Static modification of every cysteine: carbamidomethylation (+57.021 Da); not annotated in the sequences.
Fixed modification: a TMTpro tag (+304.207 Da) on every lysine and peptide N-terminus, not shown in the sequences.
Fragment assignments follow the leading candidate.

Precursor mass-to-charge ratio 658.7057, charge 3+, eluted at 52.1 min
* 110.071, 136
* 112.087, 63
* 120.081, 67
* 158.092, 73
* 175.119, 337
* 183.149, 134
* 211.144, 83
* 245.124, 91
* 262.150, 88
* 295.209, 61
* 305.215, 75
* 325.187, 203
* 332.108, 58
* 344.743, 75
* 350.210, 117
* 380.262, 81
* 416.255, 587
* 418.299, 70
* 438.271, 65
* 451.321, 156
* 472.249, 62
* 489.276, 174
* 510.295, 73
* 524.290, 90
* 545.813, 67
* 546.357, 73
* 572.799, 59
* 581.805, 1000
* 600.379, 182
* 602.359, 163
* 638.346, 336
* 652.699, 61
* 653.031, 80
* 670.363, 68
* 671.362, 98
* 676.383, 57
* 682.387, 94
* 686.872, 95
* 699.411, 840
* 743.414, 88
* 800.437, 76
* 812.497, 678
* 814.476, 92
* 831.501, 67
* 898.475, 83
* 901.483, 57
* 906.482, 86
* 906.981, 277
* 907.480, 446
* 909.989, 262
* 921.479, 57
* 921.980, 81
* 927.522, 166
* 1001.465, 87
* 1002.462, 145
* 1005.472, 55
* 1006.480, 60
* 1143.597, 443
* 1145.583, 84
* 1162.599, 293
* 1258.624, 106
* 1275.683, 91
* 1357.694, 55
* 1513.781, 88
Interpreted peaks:
mz,ion
112.087,immonium R-NH3
158.092,y1-NH3
175.119,y1
183.149,int LP-CO
211.144,int LP
245.124,y2-NH3
262.150,y2
305.215,intact tag
325.187,int PLN
332.108,int DSE
350.210,y6 2+
416.255,b5 2+
438.271,int LPLN
472.249,y4-NH3
489.276,y4
524.290,b7 2+
572.799,b8-H2O 2+
581.805,b8 2+
600.379,b3-NH3
602.359,y5
638.346,b9 2+
652.699,prec-H2O 3+
653.031,prec-NH3 3+
682.387,y6-NH3
686.872,b10 2+
699.411,y6
743.414,b11 2+
800.437,b12 2+
812.497,y7
814.476,b5-NH3
831.501,b5
927.522,y8
1143.597,y10
1145.583,b8-NH3
1162.599,b8
1258.624,y11
1275.683,b9
1357.694,y12
1513.781,y14
Candidates:
#1 RGVVDSEDLPLNISR (65%)
#2 RGVVDSEDIPLNLSR (30%)

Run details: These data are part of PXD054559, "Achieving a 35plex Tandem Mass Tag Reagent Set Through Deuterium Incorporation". Species: Homo sapiens. Sample conditions: material: cells. enzyme=trypsin. Which fragmentation method? HCD.